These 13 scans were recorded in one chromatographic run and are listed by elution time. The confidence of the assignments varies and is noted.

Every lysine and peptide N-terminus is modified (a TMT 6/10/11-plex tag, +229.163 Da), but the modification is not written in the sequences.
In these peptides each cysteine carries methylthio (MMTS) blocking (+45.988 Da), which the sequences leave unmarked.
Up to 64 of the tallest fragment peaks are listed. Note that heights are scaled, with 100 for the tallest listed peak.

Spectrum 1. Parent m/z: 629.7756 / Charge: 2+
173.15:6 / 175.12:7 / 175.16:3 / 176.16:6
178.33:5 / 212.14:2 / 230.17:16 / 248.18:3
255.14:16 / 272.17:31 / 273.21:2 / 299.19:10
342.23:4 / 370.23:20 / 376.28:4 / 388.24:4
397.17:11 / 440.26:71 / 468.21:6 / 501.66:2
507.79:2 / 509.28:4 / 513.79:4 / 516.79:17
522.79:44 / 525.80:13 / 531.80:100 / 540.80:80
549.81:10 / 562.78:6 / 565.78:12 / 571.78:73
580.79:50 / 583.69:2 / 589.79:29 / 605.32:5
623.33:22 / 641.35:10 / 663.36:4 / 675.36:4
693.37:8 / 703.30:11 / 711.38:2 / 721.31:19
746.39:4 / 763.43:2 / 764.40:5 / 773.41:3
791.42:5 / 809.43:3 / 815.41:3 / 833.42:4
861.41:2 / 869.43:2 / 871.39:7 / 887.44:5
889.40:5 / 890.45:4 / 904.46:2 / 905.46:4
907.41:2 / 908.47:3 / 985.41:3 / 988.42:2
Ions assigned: y1+ +R (175.12); y2+ +P (272.17); y4+ +PA (440.26); b1+ +S[Phospho] (397.17); b2+ +A (468.21); y2-NH3+ (255.14); y5-H2O+ (509.28); y7-H3PO4+ (693.37); y8-H3PO4+ (764.40); b2-H3PO4+ (370.23); b5-H3PO4+ (721.31); b7-H3PO4+ (889.40); prec-H3PO4++ (580.79); intact tag (230.17)
Candidate: S[Phospho]APS[Phospho]SPAPR
Assignment confidence: 0.75
Could also be: S[Phospho]APSS[Phospho]PAPR, probability 0.25
Localization is not certain.
Measured neutral mass: 1257.537 Da

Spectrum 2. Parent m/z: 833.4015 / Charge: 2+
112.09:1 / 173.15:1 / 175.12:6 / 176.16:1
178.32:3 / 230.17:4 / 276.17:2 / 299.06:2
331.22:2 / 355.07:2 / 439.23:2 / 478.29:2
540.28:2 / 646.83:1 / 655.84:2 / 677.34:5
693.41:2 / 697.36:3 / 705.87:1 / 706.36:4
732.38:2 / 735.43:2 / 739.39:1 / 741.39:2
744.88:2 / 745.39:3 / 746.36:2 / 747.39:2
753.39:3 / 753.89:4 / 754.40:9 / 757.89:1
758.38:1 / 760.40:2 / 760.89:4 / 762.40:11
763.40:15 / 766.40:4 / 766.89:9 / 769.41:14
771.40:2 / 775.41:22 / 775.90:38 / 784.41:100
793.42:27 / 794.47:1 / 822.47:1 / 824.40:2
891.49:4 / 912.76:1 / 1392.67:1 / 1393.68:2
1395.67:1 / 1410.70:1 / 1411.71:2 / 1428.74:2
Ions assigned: y1+ +R (175.12); y2+ +T (276.17); y3+ +Y (439.23); y4+ +T (540.28); y5+ +H (677.34); b1+ +T (331.22); b2+ +F (478.29); b4+ +TR (735.43); b5+ +S (822.47); b6-H3PO4+ (891.49); b9-H3PO4++ (646.83); b10-H3PO4++ (697.36); a5+ (794.47); prec-H3PO4++ (784.41); prec-H2O++ (824.40); Imm-R-NH3 (112.09); intact tag (230.17)
Candidate: TFTRSS[Phospho]HTYTR
Assignment confidence: 0.95
Share of listed intensity explained: 40% | Measured neutral mass: 1664.788 Da

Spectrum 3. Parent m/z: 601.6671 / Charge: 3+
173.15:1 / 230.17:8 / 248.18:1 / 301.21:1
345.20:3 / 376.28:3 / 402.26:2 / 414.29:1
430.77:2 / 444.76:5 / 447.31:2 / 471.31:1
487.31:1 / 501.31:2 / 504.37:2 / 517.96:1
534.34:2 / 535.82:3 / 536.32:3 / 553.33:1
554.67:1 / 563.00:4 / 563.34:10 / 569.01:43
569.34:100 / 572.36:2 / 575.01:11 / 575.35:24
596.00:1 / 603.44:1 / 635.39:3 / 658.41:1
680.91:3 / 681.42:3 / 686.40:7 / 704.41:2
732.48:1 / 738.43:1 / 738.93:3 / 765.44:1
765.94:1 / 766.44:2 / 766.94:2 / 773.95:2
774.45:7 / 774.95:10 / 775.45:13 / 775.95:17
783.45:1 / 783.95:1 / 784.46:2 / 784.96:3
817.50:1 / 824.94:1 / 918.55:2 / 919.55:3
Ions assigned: y1+ +K (376.28); y2+ +A (447.31); y3+ +S (534.34); y4+ +T (635.39); b1+ +D (345.20); b4++ +GKE (444.76); b5++ +I (501.31); y5-H3PO4+ (704.41); y6-H3PO4+ (817.50); y9-H3PO4++ (680.91); b6-H3PO4++ (535.82); prec-H3PO4+++ (569.01); intact tag (230.17); b6-H3PO4++ M+1 (536.32); y9-H3PO4++ M+1 (681.42)
Candidate: DGKEIS[Phospho]TSAK
Assignment confidence: 0.98
Share of listed intensity explained: 25% | Measured neutral mass: 1801.979 Da

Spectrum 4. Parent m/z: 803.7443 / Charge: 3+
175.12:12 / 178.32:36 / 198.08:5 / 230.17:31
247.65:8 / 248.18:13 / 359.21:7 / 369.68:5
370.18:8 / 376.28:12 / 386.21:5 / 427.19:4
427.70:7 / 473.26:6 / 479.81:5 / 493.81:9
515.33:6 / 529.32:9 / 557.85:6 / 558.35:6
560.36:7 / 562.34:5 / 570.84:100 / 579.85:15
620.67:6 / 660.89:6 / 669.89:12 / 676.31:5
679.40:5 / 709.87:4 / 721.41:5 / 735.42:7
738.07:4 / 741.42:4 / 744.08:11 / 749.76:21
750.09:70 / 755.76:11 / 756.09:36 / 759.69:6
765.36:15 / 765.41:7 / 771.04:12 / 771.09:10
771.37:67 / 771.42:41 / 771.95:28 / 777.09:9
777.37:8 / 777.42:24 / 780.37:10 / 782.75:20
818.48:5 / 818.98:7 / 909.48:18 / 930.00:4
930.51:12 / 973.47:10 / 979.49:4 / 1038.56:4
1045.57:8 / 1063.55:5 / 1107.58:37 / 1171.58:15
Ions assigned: y1+ +R (175.12); y5+ (676.31); y8+ +PVT (973.47); y10+ +PT (1171.58); b1+ +E (359.21); b2+ +N (473.26); b5++ +VGK (493.81); b6++ +A (529.32); y3-CH4SO+ (386.21); y8-CH4SO+ (909.48); y10-CH4SO+ (1107.58); b7-H3PO4++ (570.84); b9-H3PO4++ (669.89); b9-H2O++ (709.87); b12-H3PO4++ (818.48); prec-H3PO4+++ (771.09); intact tag (230.17); b12-H3PO4++ M+1 (818.98)
Candidate: ENVGKAT[Phospho]PTPVTPEM[Oxidation]QR
Assignment confidence: 0.98
Share of listed intensity explained: 33% | Measured neutral mass: 2408.211 Da

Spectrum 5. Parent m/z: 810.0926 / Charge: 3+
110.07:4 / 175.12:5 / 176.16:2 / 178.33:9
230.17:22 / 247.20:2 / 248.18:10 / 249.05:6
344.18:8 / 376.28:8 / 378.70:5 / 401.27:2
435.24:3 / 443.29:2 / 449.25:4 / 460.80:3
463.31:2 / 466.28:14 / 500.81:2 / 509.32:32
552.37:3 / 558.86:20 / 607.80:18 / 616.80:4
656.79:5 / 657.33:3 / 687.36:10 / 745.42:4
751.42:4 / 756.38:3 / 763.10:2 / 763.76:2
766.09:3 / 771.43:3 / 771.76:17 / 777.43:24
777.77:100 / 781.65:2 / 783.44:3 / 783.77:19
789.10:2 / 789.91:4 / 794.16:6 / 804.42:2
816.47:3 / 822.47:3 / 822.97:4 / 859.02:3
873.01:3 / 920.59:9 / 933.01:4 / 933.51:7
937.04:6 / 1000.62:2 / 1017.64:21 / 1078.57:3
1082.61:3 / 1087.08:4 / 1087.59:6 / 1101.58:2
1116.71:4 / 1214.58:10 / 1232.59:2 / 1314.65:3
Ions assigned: y1+ +R (175.12); y4+ +PPP (466.28); y6+ +PK (920.59); y6++ (460.80); y7+ +P (1017.64); y7++ (509.32); y8+ +V (1116.71); y8++ (558.86); b2+ +GR (443.29); b4+ +ED (687.36); b4++ (344.18); b9++ (656.79); y4-NH3+ (449.25); y7-NH3+ (1000.62); y7-NH3++ (500.81); y13-H3PO4++ (822.47); b5-H3PO4+ (756.38); b5-H3PO4++ (378.70); b6-H3PO4++ (435.24); b9-H3PO4+ (1214.58); b9-H3PO4++ (607.80); b10-H3PO4++ (657.33); b13-H3PO4++ (933.01); prec-H3PO4+++ (777.43); prec-NH3+++ (804.42); internal-PPK (552.37); intact tag (230.17); y13-H3PO4++ M+1 (822.97); b13-H3PO4++ M+1 (933.51)
Candidate: GREDS[Phospho]LTEDVPPKPPPR
Assignment confidence: 0.99
Share of listed intensity explained: 49% | Measured neutral mass: 2427.256 Da

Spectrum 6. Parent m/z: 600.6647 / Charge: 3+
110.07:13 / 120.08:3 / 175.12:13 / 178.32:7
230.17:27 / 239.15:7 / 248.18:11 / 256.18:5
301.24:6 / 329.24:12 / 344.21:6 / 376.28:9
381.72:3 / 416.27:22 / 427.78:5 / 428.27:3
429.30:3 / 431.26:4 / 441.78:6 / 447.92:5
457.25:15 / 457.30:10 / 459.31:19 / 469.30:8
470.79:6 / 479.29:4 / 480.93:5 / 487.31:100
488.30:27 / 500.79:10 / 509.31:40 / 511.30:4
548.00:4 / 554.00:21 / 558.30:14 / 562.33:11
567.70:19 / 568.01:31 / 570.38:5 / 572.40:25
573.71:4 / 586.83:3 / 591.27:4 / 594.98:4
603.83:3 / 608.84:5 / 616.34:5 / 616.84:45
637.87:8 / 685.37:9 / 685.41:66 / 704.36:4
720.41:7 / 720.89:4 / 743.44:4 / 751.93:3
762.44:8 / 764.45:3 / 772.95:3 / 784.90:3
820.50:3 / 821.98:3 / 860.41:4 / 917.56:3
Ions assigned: y1+ +R (175.12); y3+ +PR (428.27); y7+ (860.41); y9++ +VR (558.30); b1+ +N (344.21); b2+ +I (457.30); b3+ +L (570.38); b4+ +D (685.41); b6++ +VR (470.79); y7-H3PO4+ (762.44); y7-H3PO4++ (381.72); y9-H3PO4++ (509.31); b10-H3PO4++ (637.87); b12-H3PO4++ (764.45); a2+ (429.30); prec-H3PO4+++ (568.01); intact tag (230.17)
Candidate: NILDVRPPAS[Phospho]PRR
Assignment confidence: 0.99
Share of listed intensity explained: 33% | Measured neutral mass: 1798.972 Da

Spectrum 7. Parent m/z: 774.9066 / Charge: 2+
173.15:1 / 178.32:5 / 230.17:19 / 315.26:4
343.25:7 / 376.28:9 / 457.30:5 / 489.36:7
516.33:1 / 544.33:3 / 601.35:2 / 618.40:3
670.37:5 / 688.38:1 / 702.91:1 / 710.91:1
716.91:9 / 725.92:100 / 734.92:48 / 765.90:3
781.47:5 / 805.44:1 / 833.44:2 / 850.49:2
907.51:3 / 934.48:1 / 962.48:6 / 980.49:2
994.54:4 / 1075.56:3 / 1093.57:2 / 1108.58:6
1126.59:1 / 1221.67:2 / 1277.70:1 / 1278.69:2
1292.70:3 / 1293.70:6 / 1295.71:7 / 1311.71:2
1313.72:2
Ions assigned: y1+ +K (376.28); y2+ +L (489.36); y3+ +E (618.40); y4+ +Y (781.47); b1+ +L (343.25); b2+ +N (457.30); b3+ +S (544.33); b4+ +G (601.35); y5-H3PO4+ (850.49); y6-H3PO4+ (907.51); y7-H3PO4+ (994.54); y8-H3PO4+ (1108.58); b5-H3PO4+ (670.37); b6-H3PO4+ (833.44); b7-H3PO4+ (962.48); b8-H3PO4+ (1075.56); a1+ (315.26); a3+ (516.33); prec-H3PO4++ (725.92); prec-H2O++ (765.90); intact tag (230.17)
Candidate: LNSGS[Phospho]YELK
Assignment confidence: 0.99
Share of listed intensity explained: 66% | Measured neutral mass: 1547.799 Da

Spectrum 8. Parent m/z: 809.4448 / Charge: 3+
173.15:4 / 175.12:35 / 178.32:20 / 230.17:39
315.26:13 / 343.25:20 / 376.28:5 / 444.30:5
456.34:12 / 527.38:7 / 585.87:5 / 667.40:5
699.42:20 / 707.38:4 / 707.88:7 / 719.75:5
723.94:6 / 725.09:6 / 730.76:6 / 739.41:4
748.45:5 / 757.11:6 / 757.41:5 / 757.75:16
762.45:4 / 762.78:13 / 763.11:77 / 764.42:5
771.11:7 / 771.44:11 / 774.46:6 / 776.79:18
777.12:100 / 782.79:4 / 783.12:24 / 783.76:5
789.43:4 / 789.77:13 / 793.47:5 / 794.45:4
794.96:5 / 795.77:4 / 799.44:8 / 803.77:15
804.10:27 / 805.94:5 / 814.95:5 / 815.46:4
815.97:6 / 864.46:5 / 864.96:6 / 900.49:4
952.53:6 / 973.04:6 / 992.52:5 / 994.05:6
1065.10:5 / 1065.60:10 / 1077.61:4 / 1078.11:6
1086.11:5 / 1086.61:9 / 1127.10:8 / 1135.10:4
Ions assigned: y1+ +R (175.12); y3+ +LR (444.30); y6+ +PEE (799.44); y11++ (864.46); b1+ +I (343.25); b2+ +L (456.34); b3+ +A (527.38); b5+ +GD (699.42); b7++ +KN (585.87); b8++ +Y (667.40); b9++ +I (723.94); y11-H3PO4++ (815.46); a1+ (315.26); prec-H3PO4+++ (776.79); prec-NH3+++ (803.77); intact tag (230.17); prec-NH3+++ M+1 (804.10); y11-H3PO4++ M+1 (815.97); y11++ M+1 (864.96)
Candidate: ILAGDKNYIT[Phospho]PEELRR
Assignment confidence: 0.85
Could also be: ILAGDKNY[Phospho]ITPEELRR, probability 0.15
Localization is not certain.
Share of listed intensity explained: 35% | Measured neutral mass: 2425.313 Da

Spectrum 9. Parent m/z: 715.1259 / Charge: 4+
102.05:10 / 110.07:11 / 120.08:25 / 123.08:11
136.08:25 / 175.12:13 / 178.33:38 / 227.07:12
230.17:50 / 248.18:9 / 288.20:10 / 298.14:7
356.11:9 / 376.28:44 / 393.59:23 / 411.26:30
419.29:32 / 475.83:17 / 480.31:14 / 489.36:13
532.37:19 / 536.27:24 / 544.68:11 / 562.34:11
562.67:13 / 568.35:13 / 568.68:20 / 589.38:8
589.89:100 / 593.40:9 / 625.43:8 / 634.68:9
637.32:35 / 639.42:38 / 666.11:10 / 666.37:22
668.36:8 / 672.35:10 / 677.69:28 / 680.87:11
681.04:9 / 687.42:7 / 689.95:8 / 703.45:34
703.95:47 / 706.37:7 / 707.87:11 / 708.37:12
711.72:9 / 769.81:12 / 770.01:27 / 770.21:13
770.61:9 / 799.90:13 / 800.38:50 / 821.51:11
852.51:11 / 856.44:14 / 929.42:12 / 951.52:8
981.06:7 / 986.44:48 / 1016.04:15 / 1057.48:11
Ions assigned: y1+ +R (175.12); y2+ +L (288.20); y4+ +CV (536.27); y5+ +T (637.32); y6+ +Y (800.38); y7+ +E (929.42); y8+ +G (986.44); y9+ +A (1057.48); b3++ +KLH (419.29); b4++ +I (475.83); b5++ +I (532.37); b6++ +D (589.89); b6+++ (393.59); b7++ +V (639.42); b8++ +Q (703.45); Imm-E (102.05); Imm-H (110.07); Imm-Y (136.08); intact tag (230.17); b8++ M+1 (703.95)
Candidate: KLHIIDVQLS[Phospho]DAGEYTCVLR
Assignment confidence: 0.99
Share of listed intensity explained: 50% | Measured neutral mass: 2856.474 Da

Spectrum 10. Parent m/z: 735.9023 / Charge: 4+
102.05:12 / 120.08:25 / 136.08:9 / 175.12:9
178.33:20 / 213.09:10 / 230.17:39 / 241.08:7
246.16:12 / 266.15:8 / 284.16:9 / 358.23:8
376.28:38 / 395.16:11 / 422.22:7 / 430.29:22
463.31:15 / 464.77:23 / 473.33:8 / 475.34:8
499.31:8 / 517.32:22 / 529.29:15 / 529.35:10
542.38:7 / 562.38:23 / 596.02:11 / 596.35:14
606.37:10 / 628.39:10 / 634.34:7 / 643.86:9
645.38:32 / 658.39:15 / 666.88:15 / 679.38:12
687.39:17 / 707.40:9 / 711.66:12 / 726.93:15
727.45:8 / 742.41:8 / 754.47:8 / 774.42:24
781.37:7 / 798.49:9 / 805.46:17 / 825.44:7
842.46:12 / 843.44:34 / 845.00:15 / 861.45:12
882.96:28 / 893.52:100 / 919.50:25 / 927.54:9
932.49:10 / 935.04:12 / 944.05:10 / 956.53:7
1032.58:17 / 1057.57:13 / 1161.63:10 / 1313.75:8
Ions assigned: y1+ +R (175.12); y4+ +QLL (529.35); y5+ +E (658.39); y6+ +F (805.46); y7+ +N (919.50); y8+ +I (1032.58); y9+ +E (1161.63); y12++ +GKL (845.00); y13++ +P (893.52); y13+++ (596.02); b2+ +TV (430.29); b3+ +S (517.32); b4+ +Q (645.38); b5+ +E (774.42); b6+ +S (861.45); y14-H3PO4++ (935.04); b3-H2O+ (499.31); b6-H2O+ (843.44); b7-H2O+ (956.53); b8-H3PO4+ (1057.57); internal-PGKLE (754.47); Imm-E (102.05); Imm-F (120.08); intact tag (230.17); y13+++ M+1 (596.35)
Candidate: TVSQESLT[Phospho]PGKLEINFEQLLR
Assignment confidence: 0.50
Could also be: TVSQES[Phospho]LTPGKLEINFEQLLR, probability 0.50
Localization is not certain.
Measured neutral mass: 2939.580 Da

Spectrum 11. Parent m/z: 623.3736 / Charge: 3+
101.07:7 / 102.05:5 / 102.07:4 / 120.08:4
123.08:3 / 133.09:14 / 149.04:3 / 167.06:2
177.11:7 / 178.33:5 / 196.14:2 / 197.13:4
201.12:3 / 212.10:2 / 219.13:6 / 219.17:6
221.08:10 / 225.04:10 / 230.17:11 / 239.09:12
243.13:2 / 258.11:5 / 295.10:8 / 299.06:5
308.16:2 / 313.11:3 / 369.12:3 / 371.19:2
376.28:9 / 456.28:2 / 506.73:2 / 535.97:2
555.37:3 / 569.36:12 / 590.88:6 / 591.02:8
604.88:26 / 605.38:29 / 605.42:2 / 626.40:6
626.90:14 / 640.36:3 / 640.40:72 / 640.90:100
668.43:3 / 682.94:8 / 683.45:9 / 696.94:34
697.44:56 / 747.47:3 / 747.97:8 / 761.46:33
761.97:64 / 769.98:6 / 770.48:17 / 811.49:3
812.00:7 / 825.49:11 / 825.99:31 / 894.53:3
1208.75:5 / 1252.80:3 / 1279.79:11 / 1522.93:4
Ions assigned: y2+ +LS (219.13); b6++ (456.28); b8++ +LL (569.36); b9+ +A (1208.75); b9++ (604.88); b10+ +A (1279.79); b10++ (640.40); b11++ +I (696.94); b12++ +E (761.46); b13++ +Q (825.49); y2-H2O+ (201.12); b4-NH3+ (668.43); b6-NH3+ (894.53); internal-IEQ (371.19); Imm-Q (101.07); Imm-E (102.05); intact tag (230.17); b9++ M+1 (605.38); b10++ M+1 (640.90); b11++ M+1 (697.44)
Candidate: SVLRPELLAAIEQLS
Assignment confidence: 0.99
Share of listed intensity explained: 57% | Measured neutral mass: 1867.099 Da

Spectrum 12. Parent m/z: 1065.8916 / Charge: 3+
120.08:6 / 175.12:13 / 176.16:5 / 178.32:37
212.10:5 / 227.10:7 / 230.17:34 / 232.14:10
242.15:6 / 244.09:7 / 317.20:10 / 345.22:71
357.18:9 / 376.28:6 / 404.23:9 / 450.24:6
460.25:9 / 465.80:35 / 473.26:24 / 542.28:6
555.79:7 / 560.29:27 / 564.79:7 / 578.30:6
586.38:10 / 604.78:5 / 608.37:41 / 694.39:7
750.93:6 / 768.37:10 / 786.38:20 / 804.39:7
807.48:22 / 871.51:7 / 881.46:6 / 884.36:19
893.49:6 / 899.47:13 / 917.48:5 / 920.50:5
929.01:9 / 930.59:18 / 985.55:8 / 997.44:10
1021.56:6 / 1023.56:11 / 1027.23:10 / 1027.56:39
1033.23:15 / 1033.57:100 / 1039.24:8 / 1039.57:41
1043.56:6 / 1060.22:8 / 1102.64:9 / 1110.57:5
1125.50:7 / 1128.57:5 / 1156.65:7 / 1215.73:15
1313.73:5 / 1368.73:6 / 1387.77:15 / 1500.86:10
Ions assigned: y1+ +R (175.12); y2+ +G (232.14); y3+ +I (345.22); y4+ +D (460.25); y6+ +KI (930.59); y6++ (465.80); y8+ +GD (1102.64); y9+ +L (1215.73); y9++ (608.37); y11+ +GD (1387.77); y11++ (694.39); y12+ +L (1500.86); y12++ (750.93); y13++ +I (807.48); y19++ (1156.65); b1+ +S (317.20); b2+ +S (404.23); b6+ (884.36); b7+ +L (997.44); b8+ +Q (1125.50); y10-NH3+ (1313.73); y15-NH3++ (920.50); b3-H2O+ (473.26); b4-H3PO4+ (560.29); b6-H3PO4+ (786.38); b7-H3PO4+ (899.47); b9-H3PO4+ (1128.57); prec-H3PO4+++ (1033.23); prec-NH3+++ (1060.22); internal-PE (227.10); internal-LQ (242.15); internal-QD (244.09); internal-LQD (357.18); internal-DKI (586.38); intact tag (230.17)
Candidate: SSSS[Phospho]PELQTLQDILGDLGDKIDIGR
Assignment confidence: 0.60
Could also be: SSS[Phospho]SPELQTLQDILGDLGDKIDIGR, probability 0.35
Localization is not certain.
Measured neutral mass: 3194.653 Da

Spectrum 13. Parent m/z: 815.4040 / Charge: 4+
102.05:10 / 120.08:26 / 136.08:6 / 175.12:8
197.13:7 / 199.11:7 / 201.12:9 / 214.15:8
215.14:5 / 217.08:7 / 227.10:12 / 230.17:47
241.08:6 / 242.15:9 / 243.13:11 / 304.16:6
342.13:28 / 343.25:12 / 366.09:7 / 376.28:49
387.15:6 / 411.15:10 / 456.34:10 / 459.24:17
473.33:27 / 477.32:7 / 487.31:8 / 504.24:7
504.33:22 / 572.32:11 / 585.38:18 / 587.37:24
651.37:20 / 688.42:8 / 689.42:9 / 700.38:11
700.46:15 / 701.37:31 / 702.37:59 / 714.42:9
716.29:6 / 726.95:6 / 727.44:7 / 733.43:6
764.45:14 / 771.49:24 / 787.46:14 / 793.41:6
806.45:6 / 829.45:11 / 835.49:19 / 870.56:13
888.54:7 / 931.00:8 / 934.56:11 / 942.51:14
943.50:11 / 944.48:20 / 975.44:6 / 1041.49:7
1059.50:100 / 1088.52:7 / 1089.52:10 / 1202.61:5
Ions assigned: y1+ +K (376.28); y2+ +Q (504.33); y3+ +M[Oxidation] (651.37); y4+ +L (764.45); y5+ +A (835.49); y6+ +V (934.56); b1+ +L (343.25); b2+ +L (456.34); b3+ +E (585.38); b4+ +E (714.42); b5+ +D (829.45); b6+ +D (944.48); b7+ +D (1059.50); y2-NH3+ (487.31); y3-CH4SO+ (587.37); y4-CH4SO+ (700.46); y5-CH4SO+ (771.49); y6-CH4SO+ (870.56); b7-H2O+ (1041.49); internal-DPE (342.13); Imm-E (102.05); Imm-F (120.08); intact tag (230.17)
Candidate: LLEEDDDPEDSEVICSFLVALM[Oxidation]QK
Assignment confidence: 0.99
Share of listed intensity explained: 55% | Measured neutral mass: 3257.587 Da

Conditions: Origin (species): Mus musculus. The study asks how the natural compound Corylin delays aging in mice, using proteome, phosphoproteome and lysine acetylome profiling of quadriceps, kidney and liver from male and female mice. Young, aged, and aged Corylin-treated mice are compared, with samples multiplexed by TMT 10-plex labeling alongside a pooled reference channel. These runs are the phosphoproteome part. Recorded for this sample: strain: C57BL/6J; material: quadriceps muscle; extract: TiO2 phosphopeptide enrichment (acetyl-lysine flow-through); sex: male; mixed groups: young, aged, aged + Corylin, pooled reference. Digestion enzyme: trypsin. The mass spectrometer was Orbitrap Fusion Lumos.